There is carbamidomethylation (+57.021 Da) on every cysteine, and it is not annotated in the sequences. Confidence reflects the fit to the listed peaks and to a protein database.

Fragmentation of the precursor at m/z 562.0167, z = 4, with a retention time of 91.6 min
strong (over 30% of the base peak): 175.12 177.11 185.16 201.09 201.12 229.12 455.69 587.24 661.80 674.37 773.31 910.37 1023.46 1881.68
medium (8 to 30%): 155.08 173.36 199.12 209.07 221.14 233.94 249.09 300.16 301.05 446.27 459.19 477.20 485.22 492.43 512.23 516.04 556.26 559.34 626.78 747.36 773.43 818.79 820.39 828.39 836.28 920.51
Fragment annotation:
m/z 175.12: y_1
m/z 587.24: y_4
m/z 773.31: y_5
m/z 910.37: y_6
m/z 455.69: y_6²⁺
m/z 1023.46: y_7
m/z 512.23: y_7²⁺
m/z 661.80: y_10²⁺
m/z 828.39: y_13²⁺
m/z 229.12: b_2
m/z 201.12: a_2
m/z 201.09: internal AE
m/z 249.09: internal TM(+15.99)
m/z 300.16: internal AEV
m/z 477.20: internal DITM(+15.99)
Sequences that fit:
1) IDITM(+15.99)YGIAEVLHWCHDR (0.90)
Formula: C99H149N27O29S2 | Theoretical neutral mass: 2244.0456 Da | Intensity explained: 51% | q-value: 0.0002 | Protein match: Uncharacterized protein (NITMOv2_0363, A0A0K2G7F4)

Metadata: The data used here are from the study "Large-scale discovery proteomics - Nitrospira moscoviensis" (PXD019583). Biological source: Nitrospira moscoviensis. Sample conditions: run type: fraction series; strain: M-1; genome: NZ_CP011801.1; material: cells; medium: NOB mineral salts medium with nitrite; setting: membrane bioreactor, steady state; extract: soluble protein fraction, high pH reversed-phase fractionated; fraction: high pH fraction 7. The digesting enzyme was trypsin. Mass spectrometer used: Q Exactive.